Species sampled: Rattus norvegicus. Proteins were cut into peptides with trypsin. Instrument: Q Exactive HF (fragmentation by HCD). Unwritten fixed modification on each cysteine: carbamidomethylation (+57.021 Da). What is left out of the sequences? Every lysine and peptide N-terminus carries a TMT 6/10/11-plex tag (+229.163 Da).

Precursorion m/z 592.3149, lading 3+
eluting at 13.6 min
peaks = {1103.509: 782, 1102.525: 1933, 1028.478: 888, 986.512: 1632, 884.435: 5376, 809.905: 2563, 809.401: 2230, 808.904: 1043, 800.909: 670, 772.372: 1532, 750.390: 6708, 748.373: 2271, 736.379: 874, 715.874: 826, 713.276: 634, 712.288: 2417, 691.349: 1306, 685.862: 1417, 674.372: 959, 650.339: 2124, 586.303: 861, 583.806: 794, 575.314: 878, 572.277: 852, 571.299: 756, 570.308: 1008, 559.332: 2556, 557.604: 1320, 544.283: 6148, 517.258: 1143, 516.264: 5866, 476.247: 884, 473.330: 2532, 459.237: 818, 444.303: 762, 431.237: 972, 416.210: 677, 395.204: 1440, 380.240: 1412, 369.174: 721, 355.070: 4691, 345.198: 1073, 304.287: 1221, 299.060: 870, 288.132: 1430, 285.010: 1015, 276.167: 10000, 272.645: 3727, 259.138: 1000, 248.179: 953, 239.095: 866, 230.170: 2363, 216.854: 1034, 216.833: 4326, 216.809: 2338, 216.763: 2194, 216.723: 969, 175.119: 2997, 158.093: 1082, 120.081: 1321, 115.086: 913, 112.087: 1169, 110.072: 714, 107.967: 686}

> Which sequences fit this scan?
  DNSSRPSQVVAETR | 99%

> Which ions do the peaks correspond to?
276.167 [y2], 750.390 [b12++], 175.119 [y1], 230.170 [cleaved tag], 650.339 [b10++], 986.512 [y9], 772.372 [b5-NH3], 395.204 [b5++], 685.862 [b11++], 112.087 [imm. R-NH3], 158.093 [y1-NH3], 345.198 [b1], 259.138 [y2-NH3], 431.237 [a2], 674.372 [y6], 476.247 [y4], 575.314 [y5], 586.303 [p-H2O+++], 715.874 [y13++], 459.237 [b2], 800.909 [b13++]

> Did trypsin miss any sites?
Zero missed sites.

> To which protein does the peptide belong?
Elongation factor 2 (Eef2, P05197), residues 826 to 839; number of other genes with the same peptide: 1.